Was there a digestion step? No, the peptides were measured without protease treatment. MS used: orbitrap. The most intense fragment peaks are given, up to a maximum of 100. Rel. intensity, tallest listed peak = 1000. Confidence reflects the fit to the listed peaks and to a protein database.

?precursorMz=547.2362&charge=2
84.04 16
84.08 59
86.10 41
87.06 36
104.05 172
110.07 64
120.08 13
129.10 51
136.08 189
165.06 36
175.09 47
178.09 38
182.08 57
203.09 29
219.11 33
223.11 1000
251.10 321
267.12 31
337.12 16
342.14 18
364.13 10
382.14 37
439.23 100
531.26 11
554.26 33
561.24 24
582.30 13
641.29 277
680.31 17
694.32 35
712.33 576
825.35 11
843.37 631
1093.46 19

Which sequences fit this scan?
{"SYMASDRTY": "99%"}

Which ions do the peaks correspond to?
223.11 a2 | 843.37 y7 | 712.33 y6 | 251.10 b2 | 641.29 y5 | 136.08 Imm-Y | 104.05 Imm-M | 439.23 y3 | 182.08 y1 | 175.09 MA-CO internal | 382.14 b3 | 694.32 y6-H2O | 554.26 y4 | 203.09 MA internal | 1093.46 precursor | 825.35 y7-H2O | 364.13 b3-H2O

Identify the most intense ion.
The signal at m/z 223.11 is annotated a2: the first 2 residues (SY), charge 1+, minus CO.